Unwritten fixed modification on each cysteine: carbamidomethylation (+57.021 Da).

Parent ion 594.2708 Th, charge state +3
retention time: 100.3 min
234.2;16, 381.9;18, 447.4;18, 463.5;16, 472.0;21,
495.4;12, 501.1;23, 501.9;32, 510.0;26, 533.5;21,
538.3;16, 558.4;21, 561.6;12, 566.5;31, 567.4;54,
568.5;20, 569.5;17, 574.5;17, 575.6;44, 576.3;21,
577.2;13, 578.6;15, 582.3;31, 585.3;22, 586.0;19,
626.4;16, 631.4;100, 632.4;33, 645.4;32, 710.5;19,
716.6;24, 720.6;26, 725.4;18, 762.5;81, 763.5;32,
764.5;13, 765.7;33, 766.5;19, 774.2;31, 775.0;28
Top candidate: DDKGNWN(deam)GMMGQLVSK [75%]
Observed mass: 1779.791 Da
Ion assignments: 234.2 y2, 574.5 y5, 631.4 y6, 762.5 y7, 381.9 y7++, 447.4 y8++, 533.5 y10++, 626.4 y11++, 575.6 b10++, 774.2 b14++, 632.4 y6 isotope, 763.5 y7 isotope

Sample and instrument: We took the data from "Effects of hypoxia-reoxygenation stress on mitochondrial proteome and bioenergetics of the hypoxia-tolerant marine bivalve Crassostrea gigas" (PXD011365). Sample: Magallana gigas. Enzymatic digestion was performed using trypsin. Fragmented by CID. MS2 resolution: low (0.5 m/z tolerance).